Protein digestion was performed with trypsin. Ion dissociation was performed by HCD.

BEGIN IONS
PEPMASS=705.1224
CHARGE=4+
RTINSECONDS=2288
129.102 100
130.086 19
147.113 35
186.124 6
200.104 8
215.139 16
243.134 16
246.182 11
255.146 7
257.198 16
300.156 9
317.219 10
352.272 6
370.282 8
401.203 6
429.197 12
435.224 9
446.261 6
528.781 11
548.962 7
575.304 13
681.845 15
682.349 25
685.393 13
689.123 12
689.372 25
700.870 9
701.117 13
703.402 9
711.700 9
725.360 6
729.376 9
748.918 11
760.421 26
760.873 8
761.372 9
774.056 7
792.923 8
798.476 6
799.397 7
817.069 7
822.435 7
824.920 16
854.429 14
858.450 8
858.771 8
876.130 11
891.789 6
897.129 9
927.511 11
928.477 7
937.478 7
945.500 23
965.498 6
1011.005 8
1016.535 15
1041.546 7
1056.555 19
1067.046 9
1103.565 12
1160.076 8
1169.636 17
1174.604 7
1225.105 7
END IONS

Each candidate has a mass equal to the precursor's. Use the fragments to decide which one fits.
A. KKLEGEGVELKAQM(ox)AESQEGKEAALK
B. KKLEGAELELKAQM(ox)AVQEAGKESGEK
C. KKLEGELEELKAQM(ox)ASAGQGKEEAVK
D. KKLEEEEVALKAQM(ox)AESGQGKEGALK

The answer is KKLEGELEELKAQM(ox)ASAGQGKEEAVK, option C.

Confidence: 0.99
What each peak is: 129.102 [b2²⁺] | 147.113 [y1] | 760.421 [y7] | 689.372 [precursor-CH4SO⁴⁺ 13C] | 945.500 [y9] | 130.086 [y1-NH3] | 1056.555 [b9] | 1169.636 [b10] | 257.198 [b2] | 824.920 [y16²⁺] | 243.134 [int. LE] | 215.139 [int. LE-CO] | 1016.535 [y10] | 854.429 [y24³⁺] | 575.304 [y5] | 701.117 [precursor-NH3⁴⁺ 13C] | 685.393 [b6] | 429.197 [int. LEGE] | 1103.565 [y11] | 689.123 [precursor-CH4SO⁴⁺] | 927.511 [b8] | 748.918 [b13²⁺] | 528.781 [b9²⁺] | 246.182 [y2] | 317.219 [y3] | 1067.046 [y20²⁺] | 761.372 [y15²⁺ 13C] | 897.129 [y25³⁺] | 711.700 [y20³⁺] | 703.402 [y6] | 300.156 [int. LEG] | 700.870 [precursor-NH3⁴⁺] | 370.282 [b3] | 200.104 [int. AQ] | 1160.076 [y22²⁺] | 760.873 [y15²⁺] | 792.923 [y16-CH4SO²⁺] | 822.435 [b14²⁺] | 937.478 [y18-NH3²⁺] | 1174.604 [y12] | 928.477 [y9-NH3] | 186.124 [int. GK] | 446.261 [y4] | 965.498 [b18²⁺] | 725.360 [y14²⁺] | 798.476 [b7] | 352.272 [b3-H2O]